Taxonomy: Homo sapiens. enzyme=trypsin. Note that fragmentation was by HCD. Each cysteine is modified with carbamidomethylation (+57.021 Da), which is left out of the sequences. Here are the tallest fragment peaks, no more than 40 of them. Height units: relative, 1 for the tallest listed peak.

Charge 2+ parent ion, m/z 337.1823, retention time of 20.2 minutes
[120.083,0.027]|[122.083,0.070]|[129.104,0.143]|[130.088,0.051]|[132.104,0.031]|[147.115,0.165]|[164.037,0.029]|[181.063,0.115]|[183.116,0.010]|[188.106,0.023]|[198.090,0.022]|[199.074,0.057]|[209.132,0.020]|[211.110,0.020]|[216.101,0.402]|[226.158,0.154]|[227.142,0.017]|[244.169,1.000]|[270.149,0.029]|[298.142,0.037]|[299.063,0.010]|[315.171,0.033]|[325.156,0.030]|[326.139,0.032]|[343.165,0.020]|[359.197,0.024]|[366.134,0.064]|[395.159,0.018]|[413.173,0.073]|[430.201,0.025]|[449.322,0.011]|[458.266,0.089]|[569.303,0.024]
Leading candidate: SQVDPK (95%)
Modified residues: none | Calculated monoisotopic mass: 672.3443 Da | Precursor mass error: +8.6 ppm | Matched intensity: 82% | Protein match: Cytochrome P450 2C18 (CYP2C18, P33260) | Residues whose order the peaks leave open: S1-Q2
Assigned peaks: y1 (147.115), y2 (244.169), y3 (359.197), y4 (458.266), b2 (216.101), b3 (315.171), b4 (430.201), y1-H2O (129.104), y1-NH3 (130.088), y2-H2O (226.158), y2-NH3 (227.142), y5-NH3 (569.303), b2-H2O (198.090), b2-NH3 (199.074), b3-NH3 (298.142), b4-NH3 (413.173), a2 (188.106), int. QVD (343.165)